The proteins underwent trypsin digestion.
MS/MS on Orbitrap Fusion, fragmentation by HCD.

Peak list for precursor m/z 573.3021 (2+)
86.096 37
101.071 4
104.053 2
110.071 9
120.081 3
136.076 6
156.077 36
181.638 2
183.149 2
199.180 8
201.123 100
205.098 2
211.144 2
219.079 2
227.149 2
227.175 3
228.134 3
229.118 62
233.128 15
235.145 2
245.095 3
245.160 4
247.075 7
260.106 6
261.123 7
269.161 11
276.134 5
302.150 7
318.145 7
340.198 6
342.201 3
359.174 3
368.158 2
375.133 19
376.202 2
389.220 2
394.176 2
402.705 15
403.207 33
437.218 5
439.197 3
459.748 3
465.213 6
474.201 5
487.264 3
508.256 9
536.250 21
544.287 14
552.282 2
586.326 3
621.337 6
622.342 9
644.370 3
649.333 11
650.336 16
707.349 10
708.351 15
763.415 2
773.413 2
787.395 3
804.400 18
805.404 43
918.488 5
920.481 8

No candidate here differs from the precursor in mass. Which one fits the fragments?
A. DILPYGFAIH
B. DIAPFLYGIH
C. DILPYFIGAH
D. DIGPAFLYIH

A, namely DILPYGFAIH. In terms of matched b and y ions, the counts are 10 for A, 4 for B, 7 for C and 4 for D.

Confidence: secure, 99%
Fragment ions:
imm. L/I	86.096
imm. H	110.071
imm. F	120.081
imm. Y	136.076
y1	156.077
int(LP-28)	183.149
int(IL-28)	199.180
a2	201.123
int(GF)	205.098
int(LP)	211.144
int(IL)	227.175
b2	229.118
int(PY-28)	233.128
int(PY)	261.123
y2	269.161
int(GFA)	276.134
int(PYG)	318.145
y3	340.198
b3	342.201
int(YGF)	368.158
int(GFAI)	389.220
y7^2	402.705
int(YGFA)	439.197
int(PYGF)	465.213
y4	487.264
int(PYGFA)	536.250
y5	544.287
int(PYGFAI)	649.333
y6	707.349
y7	804.400